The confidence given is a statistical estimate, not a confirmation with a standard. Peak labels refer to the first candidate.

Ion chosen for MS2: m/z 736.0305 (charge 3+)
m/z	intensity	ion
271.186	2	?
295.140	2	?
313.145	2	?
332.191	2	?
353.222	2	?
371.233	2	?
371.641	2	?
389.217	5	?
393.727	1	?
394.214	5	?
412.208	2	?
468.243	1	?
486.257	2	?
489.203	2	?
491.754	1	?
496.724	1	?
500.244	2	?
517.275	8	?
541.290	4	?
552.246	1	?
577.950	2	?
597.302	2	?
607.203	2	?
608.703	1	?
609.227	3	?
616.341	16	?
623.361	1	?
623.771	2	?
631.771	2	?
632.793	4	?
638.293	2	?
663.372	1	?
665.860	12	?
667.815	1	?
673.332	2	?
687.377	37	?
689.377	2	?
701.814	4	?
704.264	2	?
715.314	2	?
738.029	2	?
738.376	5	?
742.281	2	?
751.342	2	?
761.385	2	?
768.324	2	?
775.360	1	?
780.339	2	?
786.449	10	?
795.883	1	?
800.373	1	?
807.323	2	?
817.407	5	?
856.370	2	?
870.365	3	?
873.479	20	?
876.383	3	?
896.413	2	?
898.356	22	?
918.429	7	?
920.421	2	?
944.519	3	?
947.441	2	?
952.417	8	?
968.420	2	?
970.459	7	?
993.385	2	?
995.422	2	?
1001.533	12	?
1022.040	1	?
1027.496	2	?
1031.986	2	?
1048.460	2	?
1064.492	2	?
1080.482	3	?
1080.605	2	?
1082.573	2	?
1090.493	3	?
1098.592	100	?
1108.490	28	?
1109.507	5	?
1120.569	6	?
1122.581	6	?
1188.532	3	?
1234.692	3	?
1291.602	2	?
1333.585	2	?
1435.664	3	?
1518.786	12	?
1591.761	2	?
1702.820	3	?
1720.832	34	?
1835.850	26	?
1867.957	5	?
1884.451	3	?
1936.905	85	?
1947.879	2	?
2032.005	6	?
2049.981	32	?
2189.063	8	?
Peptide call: none found

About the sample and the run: Species: Flavobacterium johnsoniae. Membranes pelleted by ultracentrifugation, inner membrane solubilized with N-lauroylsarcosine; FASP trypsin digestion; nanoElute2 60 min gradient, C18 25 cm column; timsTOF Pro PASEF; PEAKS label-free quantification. Proteolysis was carried out with trypsin. The mass spectrometer was timsTOF Pro.